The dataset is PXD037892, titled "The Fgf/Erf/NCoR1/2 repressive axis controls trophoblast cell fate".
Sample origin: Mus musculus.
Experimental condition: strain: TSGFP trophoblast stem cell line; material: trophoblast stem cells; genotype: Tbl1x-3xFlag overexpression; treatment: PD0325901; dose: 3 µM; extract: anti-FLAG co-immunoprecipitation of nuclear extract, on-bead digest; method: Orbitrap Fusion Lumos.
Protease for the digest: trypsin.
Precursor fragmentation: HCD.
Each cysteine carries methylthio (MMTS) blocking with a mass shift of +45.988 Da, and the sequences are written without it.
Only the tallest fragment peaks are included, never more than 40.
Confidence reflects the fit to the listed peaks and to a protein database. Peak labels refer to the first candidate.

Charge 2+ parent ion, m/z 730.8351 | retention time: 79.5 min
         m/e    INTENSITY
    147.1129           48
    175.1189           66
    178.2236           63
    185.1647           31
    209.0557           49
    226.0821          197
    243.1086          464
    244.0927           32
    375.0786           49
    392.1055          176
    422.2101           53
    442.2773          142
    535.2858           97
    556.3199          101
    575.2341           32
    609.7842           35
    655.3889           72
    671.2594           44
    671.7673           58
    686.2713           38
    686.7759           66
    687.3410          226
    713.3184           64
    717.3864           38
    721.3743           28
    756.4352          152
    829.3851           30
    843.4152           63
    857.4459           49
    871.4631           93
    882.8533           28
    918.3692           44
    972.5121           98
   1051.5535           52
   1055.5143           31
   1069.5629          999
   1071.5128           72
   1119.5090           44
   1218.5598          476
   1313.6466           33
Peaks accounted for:
175.1189,y1 +R
442.2773,y4 +PVA
556.3199,y5 +N
655.3889,y6 +V
756.4352,y7 +T
871.4631,y8 +D
972.5121,y9 +T
1069.5629,y10 +P
535.2858,y10 2+
1218.5598,y11 +C
609.7842,y11 2+
243.1086,b2 +NQ
392.1055,b3 +C
1051.5535,y10-H2O
226.0821,b2-NH3
375.0786,b3-NH3
Sequence: NQCPTDTVNPVAR
Estimated confidence: confident, 99%
Calculated mass: 1459.6548 Da; Matched intensity: 72%; Backbone bonds with an ion: 9 of 12; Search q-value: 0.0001; Source protein: Growth factor receptor-bound protein 10 (Grb10, Q60760); Taxon: Mus musculus; Observed mass: 1459.656 Da; Stretches of unproven order: N1-Q2, P10-A12